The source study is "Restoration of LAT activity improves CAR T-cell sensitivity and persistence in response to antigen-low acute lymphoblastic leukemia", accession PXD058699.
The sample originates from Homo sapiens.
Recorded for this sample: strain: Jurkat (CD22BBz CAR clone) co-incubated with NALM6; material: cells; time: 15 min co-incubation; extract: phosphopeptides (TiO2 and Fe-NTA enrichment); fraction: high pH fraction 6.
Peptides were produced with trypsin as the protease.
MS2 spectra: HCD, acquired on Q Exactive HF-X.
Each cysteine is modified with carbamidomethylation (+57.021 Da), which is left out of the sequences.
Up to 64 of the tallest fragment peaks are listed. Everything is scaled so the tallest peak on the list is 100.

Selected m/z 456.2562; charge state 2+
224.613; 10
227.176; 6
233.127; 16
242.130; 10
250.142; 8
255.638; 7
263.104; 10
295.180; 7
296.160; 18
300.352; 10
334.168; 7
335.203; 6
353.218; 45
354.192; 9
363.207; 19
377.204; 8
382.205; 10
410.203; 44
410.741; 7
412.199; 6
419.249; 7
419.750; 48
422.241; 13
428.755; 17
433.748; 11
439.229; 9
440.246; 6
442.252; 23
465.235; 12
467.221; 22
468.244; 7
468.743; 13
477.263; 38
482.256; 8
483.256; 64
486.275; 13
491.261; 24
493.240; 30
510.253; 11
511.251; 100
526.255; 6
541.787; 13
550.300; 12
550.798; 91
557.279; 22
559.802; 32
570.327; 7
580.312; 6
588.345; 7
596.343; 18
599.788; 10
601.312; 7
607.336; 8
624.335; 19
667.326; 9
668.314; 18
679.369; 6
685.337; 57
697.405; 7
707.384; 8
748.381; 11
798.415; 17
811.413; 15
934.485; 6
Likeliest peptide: LLQDFNR[Label:13C(6)]
Probability correct: 90%
PTMs: a heavy SILAC label on R7
Molecular formula: C34[13C]6H64N12O12
Share of listed intensity explained: 14%
Cleavages seen: 5 of 6
Organism: Homo sapiens
Neutral mass: 910.498 Da
Ions assigned:
b2 227.176
y2 295.180
y5-H2O^2 334.168
y3 442.252
y4 557.279
y5-H2O 667.326
y5-NH3 668.314
y5 685.337
y6 798.415